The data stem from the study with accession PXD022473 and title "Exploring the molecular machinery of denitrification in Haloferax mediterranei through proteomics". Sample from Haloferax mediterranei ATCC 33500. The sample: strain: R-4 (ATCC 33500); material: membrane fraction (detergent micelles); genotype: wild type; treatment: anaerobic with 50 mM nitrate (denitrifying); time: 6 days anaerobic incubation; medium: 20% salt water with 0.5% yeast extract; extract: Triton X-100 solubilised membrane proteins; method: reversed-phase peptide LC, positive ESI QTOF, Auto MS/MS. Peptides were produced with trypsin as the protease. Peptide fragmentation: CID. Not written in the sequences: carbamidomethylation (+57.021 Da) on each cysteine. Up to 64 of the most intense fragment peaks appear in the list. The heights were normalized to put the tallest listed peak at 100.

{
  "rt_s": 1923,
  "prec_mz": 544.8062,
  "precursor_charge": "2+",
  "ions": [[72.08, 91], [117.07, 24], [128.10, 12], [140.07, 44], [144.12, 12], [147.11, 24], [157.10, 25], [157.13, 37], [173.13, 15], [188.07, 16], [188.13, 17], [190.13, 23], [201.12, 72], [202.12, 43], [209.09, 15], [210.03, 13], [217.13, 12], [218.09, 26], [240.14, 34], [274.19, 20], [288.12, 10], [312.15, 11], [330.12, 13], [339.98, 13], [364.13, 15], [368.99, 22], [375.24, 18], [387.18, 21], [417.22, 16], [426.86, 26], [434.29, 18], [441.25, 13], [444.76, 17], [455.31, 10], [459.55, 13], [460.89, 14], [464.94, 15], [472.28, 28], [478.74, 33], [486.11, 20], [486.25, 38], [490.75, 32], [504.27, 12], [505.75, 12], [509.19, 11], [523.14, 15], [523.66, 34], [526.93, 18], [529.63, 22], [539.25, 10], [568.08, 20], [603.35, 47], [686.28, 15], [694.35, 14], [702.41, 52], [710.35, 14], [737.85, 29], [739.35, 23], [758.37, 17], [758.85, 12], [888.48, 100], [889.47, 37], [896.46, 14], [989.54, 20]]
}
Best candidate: VTGEVVETVR
Match confidence: 90%
PTMs: none
Chemical formula: C46H81N13O17
Monoisotopic mass: 1087.5873 Da
Share of listed intensity explained: 37%
Cleavages seen: 7 of 9
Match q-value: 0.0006
Source protein: Uncharacterized protein (HFX_2044, I3R676)
Precursor neutral mass: 1087.598 Da
Peaks accounted for: y2 at 274.19; y3 at 375.24; y4 at 504.27; y5 at 603.35; y6 at 702.41; y8 at 888.48; y9 at 989.54; b2 at 201.12; b4 at 387.18; b5 at 486.25; b3-H2O at 240.14; b9-H2O at 896.46; a2 at 173.13; TGE internal at 288.12; imm V at 72.08